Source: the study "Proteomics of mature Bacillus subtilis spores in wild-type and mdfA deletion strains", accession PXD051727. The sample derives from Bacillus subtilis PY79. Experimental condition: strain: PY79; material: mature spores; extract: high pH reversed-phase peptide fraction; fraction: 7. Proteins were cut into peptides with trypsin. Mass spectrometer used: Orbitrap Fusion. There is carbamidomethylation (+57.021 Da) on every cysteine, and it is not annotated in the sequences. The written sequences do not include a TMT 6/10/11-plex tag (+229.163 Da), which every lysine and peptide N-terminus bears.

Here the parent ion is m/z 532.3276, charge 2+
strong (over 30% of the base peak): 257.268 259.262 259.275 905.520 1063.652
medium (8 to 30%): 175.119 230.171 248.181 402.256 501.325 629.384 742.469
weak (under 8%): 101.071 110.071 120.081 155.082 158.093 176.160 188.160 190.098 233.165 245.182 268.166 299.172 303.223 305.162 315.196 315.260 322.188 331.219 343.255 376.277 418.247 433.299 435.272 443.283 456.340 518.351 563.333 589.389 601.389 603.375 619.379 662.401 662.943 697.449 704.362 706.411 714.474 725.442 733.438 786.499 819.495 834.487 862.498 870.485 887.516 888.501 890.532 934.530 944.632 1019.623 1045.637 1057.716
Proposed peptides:
1. TAVQLFR (prob. 99%)
Chemical formula: C46[13C]4H83N12[15N]O12
Mass error: +1.7 ppm
Cleavages seen: 6 of 6
Protein: Uncharacterized HTH-type transcriptional regulator YcgE (ycgE, O31472)
Measured neutral mass: 1062.641 Da
Stretches of unproven order: none
Peak annotations:
y1 +R: 175.119
y2 +F: 322.188
y3 +L: 435.272
y4 +Q: 563.333
y5 +V: 662.401
y6 +A: 733.438
b1 +T: 331.219
b2 +A: 402.256
b3 +V: 501.325
b4 +Q: 629.384
b5 +L: 742.469
y1-NH3: 158.093
y2-NH3: 305.162
y3-NH3: 418.247
b5-NH3: 725.442
a1: 303.223
a4: 601.389
a5: 714.474
p: 1063.652
AVQ internal: 299.172
Q immonium: 101.071
F immonium: 120.081
intact tag: 230.171